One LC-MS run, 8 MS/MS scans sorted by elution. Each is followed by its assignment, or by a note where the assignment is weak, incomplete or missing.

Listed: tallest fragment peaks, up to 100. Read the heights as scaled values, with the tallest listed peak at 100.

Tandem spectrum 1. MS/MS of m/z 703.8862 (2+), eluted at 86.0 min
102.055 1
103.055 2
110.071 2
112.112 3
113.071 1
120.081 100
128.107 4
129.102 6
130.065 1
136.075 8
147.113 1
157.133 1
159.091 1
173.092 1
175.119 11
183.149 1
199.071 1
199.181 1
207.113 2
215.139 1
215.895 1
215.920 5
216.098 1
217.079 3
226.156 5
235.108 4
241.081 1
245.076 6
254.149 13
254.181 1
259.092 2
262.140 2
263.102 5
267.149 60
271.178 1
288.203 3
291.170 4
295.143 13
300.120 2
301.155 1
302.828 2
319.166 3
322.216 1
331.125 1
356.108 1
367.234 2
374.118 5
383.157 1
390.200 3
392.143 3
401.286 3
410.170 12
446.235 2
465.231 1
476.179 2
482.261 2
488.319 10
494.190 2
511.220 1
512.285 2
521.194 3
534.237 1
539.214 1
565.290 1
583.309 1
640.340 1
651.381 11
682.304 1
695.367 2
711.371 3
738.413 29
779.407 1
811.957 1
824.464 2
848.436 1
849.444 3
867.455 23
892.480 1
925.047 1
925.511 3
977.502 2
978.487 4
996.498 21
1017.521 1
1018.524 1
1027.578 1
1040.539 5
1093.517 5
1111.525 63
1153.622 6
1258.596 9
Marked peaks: 147.11 y1, 262.14 y2, 512.29 y4, 640.34 y5, 824.46 y7, 925.51 y8, 1040.54 y9, 1153.62 y10, 254.15 b2, 367.23 b3, 482.26 b4, 583.31 b5, 129.10 y1-H2O, 465.23 b4-NH3, 112.11 a1, 226.16 a2, 695.37 p-NH3++, 110.07 H immonium
Candidate: [Delta:H(2)C(2)]-LNLDTLAQHLDK
Est. probability: 0.40
Alternative assignments: none in contention

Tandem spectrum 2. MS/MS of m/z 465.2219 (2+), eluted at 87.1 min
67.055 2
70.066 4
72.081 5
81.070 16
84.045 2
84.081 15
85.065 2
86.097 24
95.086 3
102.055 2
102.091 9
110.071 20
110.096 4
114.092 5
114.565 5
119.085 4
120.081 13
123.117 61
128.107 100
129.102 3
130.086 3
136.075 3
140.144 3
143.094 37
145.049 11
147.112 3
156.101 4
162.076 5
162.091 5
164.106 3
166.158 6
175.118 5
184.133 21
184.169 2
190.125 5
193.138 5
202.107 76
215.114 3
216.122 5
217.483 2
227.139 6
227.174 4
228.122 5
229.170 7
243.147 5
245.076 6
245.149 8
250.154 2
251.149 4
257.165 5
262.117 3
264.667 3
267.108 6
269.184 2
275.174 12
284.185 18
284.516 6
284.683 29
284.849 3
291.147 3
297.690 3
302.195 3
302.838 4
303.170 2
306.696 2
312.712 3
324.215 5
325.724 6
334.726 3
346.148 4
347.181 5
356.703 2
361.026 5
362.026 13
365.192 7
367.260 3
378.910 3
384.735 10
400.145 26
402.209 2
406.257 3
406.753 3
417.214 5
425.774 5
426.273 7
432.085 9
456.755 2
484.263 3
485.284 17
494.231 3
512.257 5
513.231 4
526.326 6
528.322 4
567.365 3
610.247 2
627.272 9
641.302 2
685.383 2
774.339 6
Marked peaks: nothing assigned
Candidate: unidentified

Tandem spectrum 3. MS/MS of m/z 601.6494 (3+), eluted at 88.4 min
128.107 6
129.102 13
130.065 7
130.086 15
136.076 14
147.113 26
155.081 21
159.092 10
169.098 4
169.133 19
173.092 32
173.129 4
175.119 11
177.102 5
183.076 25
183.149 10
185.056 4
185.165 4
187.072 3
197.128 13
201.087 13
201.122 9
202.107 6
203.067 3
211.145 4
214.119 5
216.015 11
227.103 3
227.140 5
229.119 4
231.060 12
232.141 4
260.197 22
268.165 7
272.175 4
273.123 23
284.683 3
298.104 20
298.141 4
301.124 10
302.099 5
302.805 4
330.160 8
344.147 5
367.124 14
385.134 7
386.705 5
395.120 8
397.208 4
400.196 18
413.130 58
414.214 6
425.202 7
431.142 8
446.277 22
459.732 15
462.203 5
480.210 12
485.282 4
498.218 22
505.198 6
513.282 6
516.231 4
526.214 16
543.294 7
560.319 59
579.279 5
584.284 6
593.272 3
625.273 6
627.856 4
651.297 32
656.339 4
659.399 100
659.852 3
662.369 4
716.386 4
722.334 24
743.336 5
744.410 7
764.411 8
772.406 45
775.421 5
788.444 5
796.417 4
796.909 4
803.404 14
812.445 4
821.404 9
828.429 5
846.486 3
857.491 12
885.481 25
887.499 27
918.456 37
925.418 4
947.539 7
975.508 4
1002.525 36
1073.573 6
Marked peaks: 147.11 y1, 425.20 y3, 651.30 y5, 722.33 y6, 821.40 y7, 918.46 y8, 459.73 y8++, 330.16 b5++, 386.71 b6++, 885.48 b7, 129.10 y1-H2O, 130.09 y1-NH3, 857.49 a7, 268.17 int(PVA), 298.14 int(APE), 397.21 int(VAPE), 136.08 Y immonium
Candidate: [Delta:H(2)C(2)]-FAREEIIPVAPEYDK
Est. probability: 0.45
Alternative assignments: none in contention

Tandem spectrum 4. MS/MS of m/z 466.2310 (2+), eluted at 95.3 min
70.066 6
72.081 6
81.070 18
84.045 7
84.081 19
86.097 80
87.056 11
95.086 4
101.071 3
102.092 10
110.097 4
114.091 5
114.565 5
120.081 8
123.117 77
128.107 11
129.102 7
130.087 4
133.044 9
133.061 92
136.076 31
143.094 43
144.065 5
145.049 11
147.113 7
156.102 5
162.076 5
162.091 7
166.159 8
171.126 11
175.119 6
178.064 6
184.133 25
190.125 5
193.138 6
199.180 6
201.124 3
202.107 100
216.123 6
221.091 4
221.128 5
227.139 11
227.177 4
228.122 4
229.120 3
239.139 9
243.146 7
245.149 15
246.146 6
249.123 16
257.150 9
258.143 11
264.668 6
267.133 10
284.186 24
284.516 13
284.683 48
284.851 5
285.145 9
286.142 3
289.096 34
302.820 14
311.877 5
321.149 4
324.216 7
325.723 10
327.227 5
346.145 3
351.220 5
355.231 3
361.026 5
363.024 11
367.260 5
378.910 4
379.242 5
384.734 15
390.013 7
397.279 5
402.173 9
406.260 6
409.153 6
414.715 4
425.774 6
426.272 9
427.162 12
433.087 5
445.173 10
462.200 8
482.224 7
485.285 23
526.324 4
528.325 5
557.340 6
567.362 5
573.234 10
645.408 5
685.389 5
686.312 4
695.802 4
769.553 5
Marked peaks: 133.06 y1, 246.15 y2, 285.15 b2, 445.17 b3, 573.23 b4, 686.31 b5, 229.12 y2-NH3, 267.13 b2-H2O, 427.16 b3-H2O, 144.07 a1, 257.15 a2, 355.23 int(QLL), 84.05 E-H2O immonium, 86.10 L/I immonium, 87.06 N immonium, 101.07 Q immonium, 133.04 C(cam) immonium
Candidate: [Acetyl]-EIC[Carbamidomethyl]QLLN
Est. probability: 0.85
Alternative assignments: none in contention
Mods: acetylation on the N-terminus and carbamidomethylation on C3
Chemical formula: C39H66N10O14S
Bonds covered: 5 of 6
Residues the ladder does not order: E1-I2

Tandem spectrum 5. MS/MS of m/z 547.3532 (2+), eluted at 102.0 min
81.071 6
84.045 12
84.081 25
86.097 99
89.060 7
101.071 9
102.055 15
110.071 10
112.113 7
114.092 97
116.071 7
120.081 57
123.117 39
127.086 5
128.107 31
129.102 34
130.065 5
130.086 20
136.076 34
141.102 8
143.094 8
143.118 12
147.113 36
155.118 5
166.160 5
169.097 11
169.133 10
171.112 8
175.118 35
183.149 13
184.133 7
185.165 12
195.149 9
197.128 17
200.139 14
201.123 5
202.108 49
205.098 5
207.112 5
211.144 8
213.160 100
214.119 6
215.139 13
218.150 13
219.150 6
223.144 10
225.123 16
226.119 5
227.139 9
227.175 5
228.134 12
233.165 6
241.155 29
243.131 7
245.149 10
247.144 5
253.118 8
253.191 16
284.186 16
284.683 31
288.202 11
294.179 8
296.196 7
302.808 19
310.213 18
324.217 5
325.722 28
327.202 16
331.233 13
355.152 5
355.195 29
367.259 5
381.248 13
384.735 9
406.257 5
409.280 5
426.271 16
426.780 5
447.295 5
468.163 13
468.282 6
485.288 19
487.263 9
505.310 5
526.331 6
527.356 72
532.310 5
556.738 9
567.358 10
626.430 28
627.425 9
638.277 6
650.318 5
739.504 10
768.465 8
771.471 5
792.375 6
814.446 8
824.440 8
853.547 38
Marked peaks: 147.11 y1, 218.15 y2, 331.23 y3, 527.36 y5, 626.43 y6, 739.50 y7, 853.55 y8, 241.16 b2, 355.20 b3, 468.28 b4, 567.36 b5, 129.10 y1-H2O, 130.09 y1-NH3, 200.14 y2-H2O, 201.12 y2-NH3, 223.14 b2-H2O, 114.09 a1, 213.16 a2, 327.20 a3, 296.20 int(VPV), 310.21 int(IVP), 381.25 int(PVIA), 409.28 int(IVPV), 426.27 int(VNIV), 84.08 K-NH3 immonium, 86.10 L/I immonium
Candidate: [Acetyl]-VVNIVPVIAK
Est. probability: 0.85
Alternative assignments: none in contention
Mods: acetylation on the N-terminus
Chemical formula: C52H92N12O13
Bonds covered: 7 of 9
Residues the ladder does not order: V1-V2, P6-V7

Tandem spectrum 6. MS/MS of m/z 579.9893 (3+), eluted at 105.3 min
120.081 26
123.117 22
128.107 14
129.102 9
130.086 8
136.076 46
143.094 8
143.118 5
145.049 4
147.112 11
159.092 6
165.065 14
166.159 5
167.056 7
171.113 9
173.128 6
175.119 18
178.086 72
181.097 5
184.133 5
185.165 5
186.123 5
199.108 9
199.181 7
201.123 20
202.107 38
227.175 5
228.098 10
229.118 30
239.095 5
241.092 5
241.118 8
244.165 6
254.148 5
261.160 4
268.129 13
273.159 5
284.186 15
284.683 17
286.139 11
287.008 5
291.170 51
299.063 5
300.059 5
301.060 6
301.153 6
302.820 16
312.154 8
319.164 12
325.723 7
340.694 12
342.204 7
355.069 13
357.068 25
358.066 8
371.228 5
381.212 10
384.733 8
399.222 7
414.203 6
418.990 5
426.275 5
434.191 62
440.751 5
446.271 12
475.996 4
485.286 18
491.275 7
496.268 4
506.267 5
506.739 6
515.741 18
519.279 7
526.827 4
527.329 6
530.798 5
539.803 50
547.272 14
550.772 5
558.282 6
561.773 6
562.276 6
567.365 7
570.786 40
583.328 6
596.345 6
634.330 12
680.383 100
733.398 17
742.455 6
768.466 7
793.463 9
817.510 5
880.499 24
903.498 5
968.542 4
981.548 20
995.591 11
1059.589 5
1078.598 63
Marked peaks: 175.12 y1, 446.27 y4, 583.33 y5, 680.38 y6, 340.69 y6++, 793.46 y7, 880.50 y8, 440.75 y8++, 981.55 y9, 491.28 y9++, 1078.60 y10, 539.80 y10++, 596.35 y11++, 319.16 b2, 434.19 b3, 547.27 b4, 530.80 y10-H2O++, 301.15 b2-H2O, 178.09 a1, 291.17 a2, 519.28 a4, 143.12 int(AV-CO), 171.11 int(AV), 173.13 int(SL-CO), 181.10 int(PT-H2O), 199.11 int(PT), 199.18 int(LL-CO), 201.12 int(SL), 227.18 int(LL), 229.12 int(ID), 268.13 int(PTS-H2O), 286.14 int(PTS), 342.20 int(IDL), 399.22 int(LPTS), 506.27 int(PHAVT), 136.08 Y immonium
Candidate: [Acetyl]-YIDLLPTSLPHAVTR
Est. probability: 0.85
Alternative assignments: none in contention
Mods: acetylation on the N-terminus
Chemical formula: C80H128N20O23
Bonds covered: 11 of 14
Residues the ladder does not order: Y1-I2, A12-T14

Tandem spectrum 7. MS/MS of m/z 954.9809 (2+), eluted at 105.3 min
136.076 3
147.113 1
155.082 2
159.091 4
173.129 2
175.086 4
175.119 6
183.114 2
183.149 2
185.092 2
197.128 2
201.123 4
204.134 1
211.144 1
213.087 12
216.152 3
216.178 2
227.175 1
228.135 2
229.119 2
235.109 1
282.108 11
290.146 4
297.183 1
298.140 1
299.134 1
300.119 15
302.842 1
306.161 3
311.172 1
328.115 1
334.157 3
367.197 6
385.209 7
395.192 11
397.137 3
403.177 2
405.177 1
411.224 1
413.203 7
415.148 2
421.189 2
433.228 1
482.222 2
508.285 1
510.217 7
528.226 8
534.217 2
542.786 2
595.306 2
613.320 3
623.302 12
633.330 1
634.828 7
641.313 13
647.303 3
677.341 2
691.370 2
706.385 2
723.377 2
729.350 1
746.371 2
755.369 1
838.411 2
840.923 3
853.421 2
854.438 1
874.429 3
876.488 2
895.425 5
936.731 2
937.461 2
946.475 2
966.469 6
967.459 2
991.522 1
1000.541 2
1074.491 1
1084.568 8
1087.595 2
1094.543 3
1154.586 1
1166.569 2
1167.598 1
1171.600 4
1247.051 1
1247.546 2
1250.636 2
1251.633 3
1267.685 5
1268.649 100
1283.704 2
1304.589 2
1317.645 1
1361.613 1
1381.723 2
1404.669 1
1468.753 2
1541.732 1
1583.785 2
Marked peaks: 175.12 y1, 290.15 y2, 405.18 y3, 534.22 y4, 647.30 y5, 746.37 y6, 874.43 y7, 1084.57 y9, 542.79 y9++, 1171.60 y10, 1268.65 y11, 634.83 y11++, 1381.72 y12, 691.37 y12++, 1468.75 y13, 1583.79 y14, 840.92 y15++, 229.12 b2, 528.23 b5, 641.31 b6, 729.35 y6-NH3, 1154.59 y10-NH3, 1250.64 y11-H2O, 1251.63 y11-NH3, 510.22 b5-H2O, 623.30 b6-H2O, 201.12 a2, 613.32 a6, 946.48 p-NH3++, 183.15 int(IP-CO), 185.09 int(PS), 211.14 int(IP), 213.09 int(DP), 228.14 int(QV), 282.11 int(PDS-H2O), 300.12 int(PDS), 328.12 int(DPD), 385.21 int(SIPS), 413.20 int(PDSI), 415.15 int(DPDS)
Candidate: LDPDSIPSPIQVIEN[Deamidated]DR
Est. probability: 0.98
Alternative assignments: none in contention
Mods: deamidation on N15
Chemical formula: C82H133N21O31
Bonds covered: 14 of 16
Residues the ladder does not order: L1-D2, P9-I10

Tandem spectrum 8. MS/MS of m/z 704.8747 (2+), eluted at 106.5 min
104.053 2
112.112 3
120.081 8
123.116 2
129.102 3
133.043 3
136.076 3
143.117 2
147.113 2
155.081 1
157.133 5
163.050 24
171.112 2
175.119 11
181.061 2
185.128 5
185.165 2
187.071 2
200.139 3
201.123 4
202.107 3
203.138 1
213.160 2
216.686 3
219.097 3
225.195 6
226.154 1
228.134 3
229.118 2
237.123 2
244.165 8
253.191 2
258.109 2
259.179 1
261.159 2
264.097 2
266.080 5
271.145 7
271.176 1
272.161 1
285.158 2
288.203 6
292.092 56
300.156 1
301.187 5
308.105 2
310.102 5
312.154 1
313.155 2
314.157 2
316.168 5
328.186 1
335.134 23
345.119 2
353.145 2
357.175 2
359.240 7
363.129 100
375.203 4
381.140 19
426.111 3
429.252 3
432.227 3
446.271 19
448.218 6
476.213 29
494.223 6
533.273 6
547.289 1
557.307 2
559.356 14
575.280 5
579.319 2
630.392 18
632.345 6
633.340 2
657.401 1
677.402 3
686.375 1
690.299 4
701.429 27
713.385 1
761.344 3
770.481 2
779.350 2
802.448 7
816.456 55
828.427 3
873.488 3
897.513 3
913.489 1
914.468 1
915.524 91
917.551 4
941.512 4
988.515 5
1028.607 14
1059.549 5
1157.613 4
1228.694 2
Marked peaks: nothing assigned
Candidate: no peptide assigned

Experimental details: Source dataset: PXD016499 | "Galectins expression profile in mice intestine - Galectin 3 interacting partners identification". The specimen is from Mus musculus. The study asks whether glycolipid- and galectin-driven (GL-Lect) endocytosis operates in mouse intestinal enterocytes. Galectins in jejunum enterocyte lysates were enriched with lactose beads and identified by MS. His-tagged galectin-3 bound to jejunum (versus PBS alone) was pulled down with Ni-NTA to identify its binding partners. Experimental condition: strain: C57BL/6; material: jejunum enterocytes. The protein sample was treated with trypsin for digestion. The peptide ions were fragmented by HCD.